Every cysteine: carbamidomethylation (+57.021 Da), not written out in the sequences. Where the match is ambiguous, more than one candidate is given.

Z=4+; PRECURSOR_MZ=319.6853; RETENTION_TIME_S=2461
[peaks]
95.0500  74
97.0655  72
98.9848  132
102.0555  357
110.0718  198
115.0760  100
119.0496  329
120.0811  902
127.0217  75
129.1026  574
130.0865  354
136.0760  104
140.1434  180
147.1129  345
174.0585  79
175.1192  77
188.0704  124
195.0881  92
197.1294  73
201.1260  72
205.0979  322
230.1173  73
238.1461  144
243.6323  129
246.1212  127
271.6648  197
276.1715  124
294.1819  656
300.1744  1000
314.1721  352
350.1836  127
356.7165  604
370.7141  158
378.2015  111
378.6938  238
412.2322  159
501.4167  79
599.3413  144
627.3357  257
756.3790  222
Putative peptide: IGHRYIEIFK, highly likely
Modifications: none
Explained intensity: 47%
Cleavages seen: 4 of 9
Neutral mass: 1274.712 Da
Matched peaks:
imm E	102.0555
imm H	110.0718
imm F	120.0811
y1-18	129.1026
y1-17	130.0865
imm Y	136.0760
y1	147.1129
y2-18	276.1715
y2	294.1819
b5^2	314.1721
b6^2	370.7141
a5	599.3413
b5	627.3357

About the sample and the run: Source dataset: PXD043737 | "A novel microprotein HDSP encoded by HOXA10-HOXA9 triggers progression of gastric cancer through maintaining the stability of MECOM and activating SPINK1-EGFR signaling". In terms of species, the sample is from Homo sapiens. Cleaved with trypsin. Peptides were fragmented with HCD and the spectra were recorded on Q Exactive HF.